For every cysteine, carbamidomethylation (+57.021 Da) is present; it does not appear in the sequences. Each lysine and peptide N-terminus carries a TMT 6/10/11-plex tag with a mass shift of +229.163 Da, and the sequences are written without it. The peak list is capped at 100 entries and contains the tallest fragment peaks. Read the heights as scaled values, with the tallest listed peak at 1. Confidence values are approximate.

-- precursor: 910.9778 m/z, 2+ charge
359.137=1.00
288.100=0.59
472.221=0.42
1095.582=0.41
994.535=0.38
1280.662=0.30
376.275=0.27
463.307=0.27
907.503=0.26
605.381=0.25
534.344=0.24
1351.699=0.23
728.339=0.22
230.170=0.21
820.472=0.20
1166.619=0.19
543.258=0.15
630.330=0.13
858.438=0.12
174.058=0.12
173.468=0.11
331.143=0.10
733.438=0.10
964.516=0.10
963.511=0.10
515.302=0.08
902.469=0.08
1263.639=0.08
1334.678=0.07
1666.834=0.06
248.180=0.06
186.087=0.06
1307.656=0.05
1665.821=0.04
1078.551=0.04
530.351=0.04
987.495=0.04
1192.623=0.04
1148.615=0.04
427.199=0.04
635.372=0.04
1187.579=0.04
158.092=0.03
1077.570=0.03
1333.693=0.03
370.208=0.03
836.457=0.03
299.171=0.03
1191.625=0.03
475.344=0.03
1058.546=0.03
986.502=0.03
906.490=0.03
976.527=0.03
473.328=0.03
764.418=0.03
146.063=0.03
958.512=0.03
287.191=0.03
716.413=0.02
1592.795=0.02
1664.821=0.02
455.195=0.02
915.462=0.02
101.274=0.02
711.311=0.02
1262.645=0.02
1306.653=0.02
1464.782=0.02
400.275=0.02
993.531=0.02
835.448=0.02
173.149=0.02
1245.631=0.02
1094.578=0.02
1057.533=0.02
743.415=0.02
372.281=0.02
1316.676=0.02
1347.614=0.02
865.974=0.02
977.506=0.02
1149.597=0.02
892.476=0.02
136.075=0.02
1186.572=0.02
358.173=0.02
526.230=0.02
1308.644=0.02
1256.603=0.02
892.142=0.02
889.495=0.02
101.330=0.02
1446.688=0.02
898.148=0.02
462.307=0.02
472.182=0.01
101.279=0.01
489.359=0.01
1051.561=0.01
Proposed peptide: IGDVEGWLTDMLSR
Confidence: 75%
Neutral mass: 1819.941 Da
Peak identities: intact tag (230.170); b3 (515.302); prec-NH3^2 (902.469); y9 (1078.551); y1-NH3 (158.092); b7 (986.502); y11 (1306.653); b2 (400.275); y7 (835.448); b5 (743.415); a2 (372.281); b11 (1446.688)

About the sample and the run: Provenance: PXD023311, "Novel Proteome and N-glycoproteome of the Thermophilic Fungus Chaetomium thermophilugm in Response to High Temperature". Organism: Thermochaetoides thermophila. Conditions of this sample: strain: CGMCC 3.17990; material: mycelium; medium: CCM medium; time: 3 days growth; temperature: 30, 50 and 55 °C mixed in one TMT set; fraction: 5. The peptides result from digestion with trypsin. Data were collected with HCD fragmentation on Q Exactive Plus.